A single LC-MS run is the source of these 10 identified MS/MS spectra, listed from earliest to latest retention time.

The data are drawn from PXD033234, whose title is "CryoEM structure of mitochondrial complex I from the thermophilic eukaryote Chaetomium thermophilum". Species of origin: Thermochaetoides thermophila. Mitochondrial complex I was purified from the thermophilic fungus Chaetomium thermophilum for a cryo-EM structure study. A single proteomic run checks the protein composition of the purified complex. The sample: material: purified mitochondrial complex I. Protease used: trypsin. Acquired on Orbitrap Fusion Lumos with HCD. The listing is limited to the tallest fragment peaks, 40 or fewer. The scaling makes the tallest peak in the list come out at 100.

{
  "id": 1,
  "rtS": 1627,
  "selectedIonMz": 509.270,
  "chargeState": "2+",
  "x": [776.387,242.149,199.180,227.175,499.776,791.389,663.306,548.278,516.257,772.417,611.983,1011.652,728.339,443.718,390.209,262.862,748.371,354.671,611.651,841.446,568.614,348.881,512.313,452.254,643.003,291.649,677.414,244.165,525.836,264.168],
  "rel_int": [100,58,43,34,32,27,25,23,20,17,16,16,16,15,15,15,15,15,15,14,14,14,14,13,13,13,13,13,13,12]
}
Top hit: LQLDSAAGSR (90%)
Intensity explained: 38%
Bonds covered: 4 of 9
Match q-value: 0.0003
Peak identities: b2 = 242.149, y4 = 390.209, y9-H2O++ = 443.718, b4-H2O = 452.254, y6 = 548.278, y7 = 663.306, y8 = 776.387

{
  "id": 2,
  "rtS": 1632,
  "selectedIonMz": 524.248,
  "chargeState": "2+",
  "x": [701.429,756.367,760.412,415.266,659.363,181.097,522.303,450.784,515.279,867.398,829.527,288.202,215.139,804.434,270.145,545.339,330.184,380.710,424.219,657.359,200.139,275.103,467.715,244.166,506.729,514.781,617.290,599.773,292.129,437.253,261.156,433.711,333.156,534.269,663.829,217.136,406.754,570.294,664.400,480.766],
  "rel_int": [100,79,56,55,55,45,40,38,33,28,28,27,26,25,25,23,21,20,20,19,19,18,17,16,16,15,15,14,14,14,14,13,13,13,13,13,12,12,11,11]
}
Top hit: YQGFQYNK (90%)
Intensity explained: 18%
Bonds covered: 3 of 7
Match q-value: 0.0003
Peak identities: y2 = 261.156, b2-NH3 = 275.103, b2 = 292.129, y3 = 424.219, y4-H2O = 534.269, y6 = 756.367, y7-NH3 = 867.398

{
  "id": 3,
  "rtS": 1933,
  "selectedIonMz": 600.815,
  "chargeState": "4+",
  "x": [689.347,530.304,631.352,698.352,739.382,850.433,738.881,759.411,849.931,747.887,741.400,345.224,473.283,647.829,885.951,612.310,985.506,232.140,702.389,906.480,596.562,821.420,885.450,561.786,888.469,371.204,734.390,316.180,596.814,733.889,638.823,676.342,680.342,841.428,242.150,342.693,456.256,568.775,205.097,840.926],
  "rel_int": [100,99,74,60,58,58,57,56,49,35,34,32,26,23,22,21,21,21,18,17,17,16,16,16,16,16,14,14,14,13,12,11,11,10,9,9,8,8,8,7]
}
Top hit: IQGGRSSLGEHTATVFGATGQLGR (99%)
Intensity explained: 95%
Bonds covered: 14 of 23
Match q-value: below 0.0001
Peak identities: internal FG = 205.097, y2 = 232.140, b2 = 242.150, y6++ = 316.180, y7-H2O++ = 342.693, y3 = 345.224, y8-H2O++ = 371.204, y4-NH3 = 456.256, y4 = 473.283, y5 = 530.304, b11++ = 561.786, precursor-NH3++++ = 596.562, precursor-NH3++++ 13C = 596.814, b12++ = 612.310, y6 = 631.352, b13-H2O++ = 638.823, b13++ = 647.829, b14-H2O++ = 689.347, b14++ = 698.352, y7 = 702.389, b15-H2O++ = 738.881, b15-H2O++ 13C = 739.382, y8-H2O = 741.400, b15++ = 747.887, y8 = 759.411, b16++ = 821.420, b17-H2O++ = 840.926, b17-H2O++ 13C = 841.428, b17++ = 849.931, b17++ 13C = 850.433, b18++ = 885.450, b18++ 13C = 885.951, y9-H2O = 888.469, y9 = 906.480, b10 = 985.506

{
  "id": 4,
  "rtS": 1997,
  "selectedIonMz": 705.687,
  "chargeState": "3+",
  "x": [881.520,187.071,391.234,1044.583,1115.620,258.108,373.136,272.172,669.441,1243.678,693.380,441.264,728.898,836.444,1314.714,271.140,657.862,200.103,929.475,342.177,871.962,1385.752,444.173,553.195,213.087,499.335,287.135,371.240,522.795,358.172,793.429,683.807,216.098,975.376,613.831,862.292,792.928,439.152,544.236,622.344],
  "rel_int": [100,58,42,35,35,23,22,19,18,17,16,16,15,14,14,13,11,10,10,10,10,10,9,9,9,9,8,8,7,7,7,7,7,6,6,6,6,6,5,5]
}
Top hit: DAADASQAAAQAYPDAVKVPR (99%)
Intensity explained: 87%
Bonds covered: 16 of 20
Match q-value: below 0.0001
Peak identities: b2 = 187.071, internal QA = 200.103, internal PD = 213.087, internal SQ = 216.098, b3 = 258.108, internal QAA = 271.140, y2 = 272.172, internal ASQ = 287.135, internal QAAA = 342.177, internal ASQA = 358.172, y3 = 371.240, b4 = 373.136, y8++ = 441.264, b5 = 444.173, y4 = 499.335, y9++ = 522.795, y11-NH3++ = 613.831, y11++ = 622.344, y12++ = 657.862, y6 = 669.441, y13++ = 693.380, y14++ = 728.898, y15++ = 792.928, y15++ 13C = 793.429, y16++ = 836.444, y17++ = 871.962, y8 = 881.520, y18++ = 929.475, y9 = 1044.583, y10 = 1115.620, y11 = 1243.678, y12 = 1314.714, y13 = 1385.752

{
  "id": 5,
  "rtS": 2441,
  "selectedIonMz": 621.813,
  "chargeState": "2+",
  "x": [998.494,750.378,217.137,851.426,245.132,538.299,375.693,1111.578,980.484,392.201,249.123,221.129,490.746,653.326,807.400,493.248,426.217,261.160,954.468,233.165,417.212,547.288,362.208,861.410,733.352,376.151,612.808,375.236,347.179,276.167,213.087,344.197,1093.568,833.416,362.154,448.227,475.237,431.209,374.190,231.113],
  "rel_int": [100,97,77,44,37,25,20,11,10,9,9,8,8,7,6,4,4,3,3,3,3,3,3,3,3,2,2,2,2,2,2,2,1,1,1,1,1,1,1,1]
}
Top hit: MLFTPDYVTR (99%)
Intensity explained: 97%
Bonds covered: 8 of 9
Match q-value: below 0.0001
Peak identities: internal PD = 213.087, a2 = 217.137, internal FT-CO = 221.129, internal FT-H2O = 231.113, internal LF-CO = 233.165, b2 = 245.132, internal FT = 249.123, internal LF = 261.160, y2 = 276.167, internal LFT-H2O = 344.197, internal LFT = 362.208, b3-H2O = 374.190, y3 = 375.236, y6++ = 375.693, internal PDY = 376.151, b3 = 392.201, y7-H2O++ = 417.212, y7++ = 426.217, b4-H2O = 475.237, y8-H2O++ = 490.746, b4 = 493.248, y4 = 538.299, y9-H2O++ = 547.288, precursor-H2O++ = 612.808, y5 = 653.326, y6-NH3 = 733.352, y6 = 750.378, y7-H2O = 833.416, y7 = 851.426, y8-H2O = 980.484, y8 = 998.494, y9-H2O = 1093.568, y9 = 1111.578

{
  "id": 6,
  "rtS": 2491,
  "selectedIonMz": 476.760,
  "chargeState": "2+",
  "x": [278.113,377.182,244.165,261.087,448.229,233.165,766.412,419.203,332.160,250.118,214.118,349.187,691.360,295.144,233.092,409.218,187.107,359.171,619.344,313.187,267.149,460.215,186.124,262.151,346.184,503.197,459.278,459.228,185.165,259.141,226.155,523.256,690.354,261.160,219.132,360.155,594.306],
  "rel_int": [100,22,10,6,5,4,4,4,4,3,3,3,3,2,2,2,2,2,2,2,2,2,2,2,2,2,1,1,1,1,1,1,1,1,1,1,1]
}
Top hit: SVFFIDPK (90%)
Intensity explained: 9%
Bonds covered: 3 of 7
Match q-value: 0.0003
Peak identities: b2 = 187.107, y2-H2O = 226.155, y2 = 244.165, y5 = 619.344, y6 = 766.412

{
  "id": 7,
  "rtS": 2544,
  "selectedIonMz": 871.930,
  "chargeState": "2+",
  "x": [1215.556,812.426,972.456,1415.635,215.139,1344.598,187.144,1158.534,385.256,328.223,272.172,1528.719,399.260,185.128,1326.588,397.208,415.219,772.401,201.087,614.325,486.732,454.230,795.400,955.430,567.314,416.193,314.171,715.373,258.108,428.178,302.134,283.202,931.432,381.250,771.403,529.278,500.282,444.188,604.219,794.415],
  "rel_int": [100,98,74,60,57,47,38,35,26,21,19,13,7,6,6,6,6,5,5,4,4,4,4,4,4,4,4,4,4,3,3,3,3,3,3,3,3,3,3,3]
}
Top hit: TLIAEGWC[Carbamidomethyl]PTNDLPR (99%)
Intensity explained: 95%
Bonds covered: 12 of 14
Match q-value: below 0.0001
Peak identities: internal IA = 185.128, a2 = 187.144, internal AE = 201.087, b2 = 215.139, internal AEG = 258.108, y2 = 272.172, internal IAE = 314.171, b3 = 328.223, b4-H2O = 381.250, y3 = 385.256, b4 = 399.260, internal PTND = 428.178, internal AEGW = 444.188, y8++ = 486.732, y4 = 500.282, b6-H2O = 567.314, y5 = 614.325, y6 = 715.373, b7 = 771.403, y7-H2O = 794.415, y7-NH3 = 795.400, y7 = 812.426, b8 = 931.432, y8-NH3 = 955.430, y8 = 972.456, y9 = 1158.534, y10 = 1215.556, y11-H2O = 1326.588, y11 = 1344.598, y12 = 1415.635, y13 = 1528.719

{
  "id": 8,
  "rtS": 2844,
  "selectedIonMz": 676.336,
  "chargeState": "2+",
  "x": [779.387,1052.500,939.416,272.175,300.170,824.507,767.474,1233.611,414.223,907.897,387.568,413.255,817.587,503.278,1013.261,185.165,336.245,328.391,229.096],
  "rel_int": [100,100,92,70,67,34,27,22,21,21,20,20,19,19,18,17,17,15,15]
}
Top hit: IWIC[Carbamidomethyl]PFC[Carbamidomethyl]LSR (90%)
Intensity explained: 63%
Bonds covered: 3 of 9
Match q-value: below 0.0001
Peak identities: a2 = 272.175, b2 = 300.170, b3 = 413.255, y6 = 779.387, y7 = 939.416, y8 = 1052.500

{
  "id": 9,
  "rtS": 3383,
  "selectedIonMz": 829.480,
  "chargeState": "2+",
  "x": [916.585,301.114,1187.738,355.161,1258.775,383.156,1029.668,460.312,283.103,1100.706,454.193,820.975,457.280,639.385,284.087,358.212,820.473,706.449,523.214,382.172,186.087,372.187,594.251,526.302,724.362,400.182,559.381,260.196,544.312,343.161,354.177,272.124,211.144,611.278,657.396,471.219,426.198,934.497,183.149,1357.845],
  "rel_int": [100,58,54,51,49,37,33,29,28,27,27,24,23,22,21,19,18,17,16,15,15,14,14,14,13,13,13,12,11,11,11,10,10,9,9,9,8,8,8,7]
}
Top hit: QGDVASALPIFVSILK (99%)
Intensity explained: 85%
Bonds covered: 11 of 15
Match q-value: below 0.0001
Peak identities: internal LP-CO = 183.149, b2 = 186.087, internal LP = 211.144, y2 = 260.196, internal GDV = 272.124, b3-H2O = 283.103, b3-NH3 = 284.087, b3 = 301.114, internal GDVA = 343.161, internal PIF = 358.212, a4 = 372.187, b4-H2O = 382.172, b4-NH3 = 383.156, b4 = 400.182, b5-NH3 = 454.193, internal PIFV = 457.280, y4 = 460.312, b5 = 471.219, internal PIFVS = 544.312, y5 = 559.381, b7-H2O = 611.278, internal PIFVSI = 657.396, y6 = 706.449, b8-H2O = 724.362, precursor-H2O++ = 820.473, precursor-H2O++ 13C = 820.975, y8 = 916.585, b10-H2O = 934.497, y9 = 1029.668, y10 = 1100.706, y11 = 1187.738, y12 = 1258.775, y13 = 1357.845

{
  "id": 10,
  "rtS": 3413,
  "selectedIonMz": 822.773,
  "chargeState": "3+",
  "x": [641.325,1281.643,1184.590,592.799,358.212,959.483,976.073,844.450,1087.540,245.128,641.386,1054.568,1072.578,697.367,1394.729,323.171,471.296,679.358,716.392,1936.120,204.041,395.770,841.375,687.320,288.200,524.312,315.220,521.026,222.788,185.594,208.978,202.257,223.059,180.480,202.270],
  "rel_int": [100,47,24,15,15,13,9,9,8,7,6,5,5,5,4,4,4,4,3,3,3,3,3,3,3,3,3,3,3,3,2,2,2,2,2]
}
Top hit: GLGTSWLPFLLPPQDQEEAVLR (90%)
Intensity explained: 78%
Bonds covered: 7 of 21
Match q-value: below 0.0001
Peak identities: internal PF = 245.128, y2 = 288.200, internal PPQ = 323.171, internal LPF = 358.212, internal LPFL = 471.296, y10++ = 592.799, y11++ = 641.325, b7-H2O = 697.367, y6 = 716.392, y7 = 844.450, b10-H2O = 1054.568, b10 = 1072.578, y9 = 1087.540, y10 = 1184.590, y11 = 1281.643, y12 = 1394.729